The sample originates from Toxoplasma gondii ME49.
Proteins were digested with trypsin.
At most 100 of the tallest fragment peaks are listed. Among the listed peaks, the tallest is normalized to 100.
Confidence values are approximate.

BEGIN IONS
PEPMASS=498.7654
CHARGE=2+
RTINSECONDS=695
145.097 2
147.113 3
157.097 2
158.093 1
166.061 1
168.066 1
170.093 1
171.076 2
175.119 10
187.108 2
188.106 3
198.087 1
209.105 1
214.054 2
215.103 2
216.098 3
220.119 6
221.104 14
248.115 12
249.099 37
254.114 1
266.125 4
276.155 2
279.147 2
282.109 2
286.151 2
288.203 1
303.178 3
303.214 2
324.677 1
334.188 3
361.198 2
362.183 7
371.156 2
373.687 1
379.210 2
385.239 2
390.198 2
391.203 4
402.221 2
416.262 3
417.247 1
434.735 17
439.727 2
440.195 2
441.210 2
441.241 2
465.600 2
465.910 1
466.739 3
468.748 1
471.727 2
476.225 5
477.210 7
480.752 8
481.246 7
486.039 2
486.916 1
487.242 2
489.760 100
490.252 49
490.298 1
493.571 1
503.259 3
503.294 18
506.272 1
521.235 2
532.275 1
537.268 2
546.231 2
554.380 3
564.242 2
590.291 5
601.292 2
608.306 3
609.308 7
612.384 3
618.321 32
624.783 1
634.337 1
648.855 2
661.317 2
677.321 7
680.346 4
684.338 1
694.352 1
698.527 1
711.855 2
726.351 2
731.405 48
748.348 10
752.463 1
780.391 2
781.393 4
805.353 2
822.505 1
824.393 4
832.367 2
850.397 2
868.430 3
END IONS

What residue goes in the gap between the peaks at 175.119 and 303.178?
Gap of 128.059 observed, consistent with residue mass 128.059 for glutamine (Q).

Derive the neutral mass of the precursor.
Take the m/z, subtract 1.00728, multiply what remains by 2, and you get 995.516 Da.

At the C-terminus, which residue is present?
Arginine, R.

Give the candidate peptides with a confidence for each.
QHLDSLQR
Confidence in the match: 99%

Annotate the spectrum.
158.093 [y1-NH3] | 175.119 [y1] | 248.115 [b2-H2O] | 249.099 [b2-NH3] | 266.125 [b2] | 286.151 [y2-NH3] | 303.178 [y2] | 361.198 [b3-H2O] | 362.183 [b3-NH3] | 379.210 [b3] | 416.262 [y3] | 434.735 [y7 2+] | 476.225 [b4-H2O] | 477.210 [b4-NH3] | 489.760 [p-H2O 2+] | 490.252 [p-NH3 2+] | 503.294 [y4] | 564.242 [b5-NH3] | 601.292 [y5-NH3] | 618.321 [y5] | 677.321 [b6-NH3] | 694.352 [b6] | 731.405 [y6]
Likely interfering peptide: QSTAAFNEK, charge 2, m/z 498.24; its peaks: 147.113 [y1] | 216.098 [b2] | 276.155 [y2] | 390.198 [y3] | 537.268 [y4] | 608.306 [y5] | 780.391 [y7]